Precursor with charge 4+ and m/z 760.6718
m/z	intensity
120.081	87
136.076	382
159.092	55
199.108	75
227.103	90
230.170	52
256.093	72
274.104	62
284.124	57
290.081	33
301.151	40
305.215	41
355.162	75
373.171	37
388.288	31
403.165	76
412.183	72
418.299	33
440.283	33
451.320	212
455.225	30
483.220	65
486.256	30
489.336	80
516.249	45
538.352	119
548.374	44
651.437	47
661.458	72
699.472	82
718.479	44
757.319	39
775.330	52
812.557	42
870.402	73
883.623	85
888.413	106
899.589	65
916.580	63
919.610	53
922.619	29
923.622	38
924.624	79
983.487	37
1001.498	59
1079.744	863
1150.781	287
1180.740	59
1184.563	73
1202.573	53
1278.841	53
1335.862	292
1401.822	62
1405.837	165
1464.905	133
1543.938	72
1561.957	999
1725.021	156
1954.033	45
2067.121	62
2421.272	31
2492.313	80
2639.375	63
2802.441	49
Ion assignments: 451.32 y1; 883.62 y2; 1079.74 y4; 1150.78 y5; 1278.84 y6; 1335.86 y7; 1464.91 y8; 1561.96 y9; 1725.02 y10; 274.10 b3; 373.17 b4; 486.26 b5; 775.33 b7; 888.41 b8; 1001.50 b9; 1202.57 b11; 1543.94 y9-18; 256.09 b3-18; 355.16 b4-18; 757.32 b7-18; 870.40 b8-18; 983.49 b9-18; 1184.56 b11-18; 199.11 internal-PE-28; 227.10 internal-PE; 284.12 internal-PEG; 290.08 internal-C[+57.0215]E; 403.17 internal-LC[+57.0215]E; 412.18 internal-PEGQ; 483.22 internal-PEGQA; 516.25 internal-LC[+57.0215]EL; 136.08 immonium Y; 305.22 tag ion
Putative peptide: DGTVLC[+57.0215]ELINSLYPEGQAPVK[+304.2071]K[+304.2071] (0.99)
Mods: carbamidomethylation on C6, a TMTpro tag on K21 and a TMTpro tag on K22
Elemental formula: C123[13C]14H225N29[15N]4O41S
Monoisotopic mass: 3038.6608 Da
Precursor error: -0.9 ppm
Explained intensity: 73%
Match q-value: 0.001
From protein: Transgelin-2 (Tagln2, Q5XFX0)
Species: Rattus norvegicus
Observed mass: 3038.658 Da
Residues whose order the peaks leave open: D1-T3, C6-E7, N10-S11, P19-V20

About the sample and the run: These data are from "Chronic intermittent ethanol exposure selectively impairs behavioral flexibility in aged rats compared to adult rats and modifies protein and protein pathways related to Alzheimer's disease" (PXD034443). Organism: Rattus norvegicus. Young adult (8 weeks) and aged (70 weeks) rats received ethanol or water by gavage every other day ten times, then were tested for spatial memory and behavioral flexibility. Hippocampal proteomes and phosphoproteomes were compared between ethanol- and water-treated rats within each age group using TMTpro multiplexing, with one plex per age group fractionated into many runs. The proteins underwent trypsin digestion. What were the spectra measured on? Q Exactive HF.